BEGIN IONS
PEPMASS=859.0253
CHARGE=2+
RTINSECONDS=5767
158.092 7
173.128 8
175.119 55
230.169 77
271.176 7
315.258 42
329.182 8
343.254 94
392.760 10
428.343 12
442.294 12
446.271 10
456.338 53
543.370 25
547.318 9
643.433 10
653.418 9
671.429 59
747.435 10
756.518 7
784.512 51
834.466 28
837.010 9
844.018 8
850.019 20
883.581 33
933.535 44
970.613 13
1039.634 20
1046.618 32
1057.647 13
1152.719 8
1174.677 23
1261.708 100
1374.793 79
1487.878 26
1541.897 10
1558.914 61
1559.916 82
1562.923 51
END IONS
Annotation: y1-NH3 at 158.092 | y1 at 175.119 | intact tag at 230.169 | y2-NH3 at 271.176 | a1 at 315.258 | int(ISQ) at 329.182 | b1 at 343.254 | a2 at 428.343 | y4 at 446.271 | b2 at 456.338 | b3 at 543.370 | y5 at 547.318 | a4 at 643.433 | b4-H2O at 653.418 | b4 at 671.429 | y7 at 747.435 | a5 at 756.518 | b5 at 784.512 | y8 at 834.466 | precursor-H2O^2 at 850.019 | b6 at 883.581 | y9 at 933.535 | b7 at 970.613 | b8-H2O at 1039.634 | y10 at 1046.618 | b8 at 1057.647 | b9-H2O at 1152.719 | y11 at 1174.677 | y12 at 1261.708 | y13 at 1374.793
Proposed peptide: [+229.1629]-LISQIVSSITASLR
Conf.: near certain
Competing matches: n/a
Modifications: a TMT 6/10/11-plex tag on the N-terminus; Elemental formula: C73[13C]4H138N19[15N]O23; Calculated monoisotopic mass: 1716.0348 Da; Error: +0.7 ppm; Explained intensity: 78%; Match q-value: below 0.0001

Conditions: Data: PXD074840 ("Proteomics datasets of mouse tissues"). The material is from Mus musculus. Experimental condition: strain: C57BL/6N; sex: male and female mixed in TMT set. Proteins were proteolysed with trypsin. Note that the data were acquired on Orbitrap Exploris 240 with HCD fragmentation.